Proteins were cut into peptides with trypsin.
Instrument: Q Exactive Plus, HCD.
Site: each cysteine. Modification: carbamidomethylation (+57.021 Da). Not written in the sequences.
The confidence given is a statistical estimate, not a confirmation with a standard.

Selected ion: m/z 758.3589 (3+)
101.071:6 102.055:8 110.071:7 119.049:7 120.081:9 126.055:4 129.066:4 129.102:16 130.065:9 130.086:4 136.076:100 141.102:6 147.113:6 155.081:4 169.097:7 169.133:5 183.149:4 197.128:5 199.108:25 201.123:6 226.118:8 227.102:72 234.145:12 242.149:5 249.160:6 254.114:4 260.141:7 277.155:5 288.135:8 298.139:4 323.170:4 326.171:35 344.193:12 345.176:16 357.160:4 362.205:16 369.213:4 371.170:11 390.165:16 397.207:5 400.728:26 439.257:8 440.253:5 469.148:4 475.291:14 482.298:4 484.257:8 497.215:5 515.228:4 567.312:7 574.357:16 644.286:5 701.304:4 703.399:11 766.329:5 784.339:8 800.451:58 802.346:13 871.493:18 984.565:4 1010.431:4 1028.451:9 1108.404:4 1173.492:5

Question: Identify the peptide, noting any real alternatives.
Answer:
- TWT[Phospho]LCGTPEYLAPEVIQSK, probability 0.85
- TWTLCGT[Phospho]PEYLAPEVIQSK, probability 0.10
Positional isomers that this scan does not fully resolve.

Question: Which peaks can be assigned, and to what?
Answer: immonium Y (136.076), int. PE (227.102), y7 (800.451), int. PEV (326.171), y7^2 (400.728), int. TP (199.108), y8 (871.493), y3 (362.205), y3-17 (345.176), int. PEY (390.165), y5 (574.357), y1-18 (129.102), y4 (475.291), b7-98 (802.346), y2 (234.145), y3-18 (344.193), b3-98 (371.170), y6 (703.399), b9-98 (1028.451), b4-98 (484.257), int. PEVI (439.257), immonium E (102.055), b2 (288.135), int. AP (169.097), int. PEVIQ (567.312), a2 (260.141), y1 (147.113), int. AP-28 (141.102), immonium Q (101.071), int. YL-28 (249.160), int. IQ (242.149), int. APEV (397.207), int. YL (277.155), b5-98 (644.286), b6-98 (701.304), y1-17 (130.086), int. APE (298.139), b9-18 (1108.404), y9 (984.565), b3 (469.148)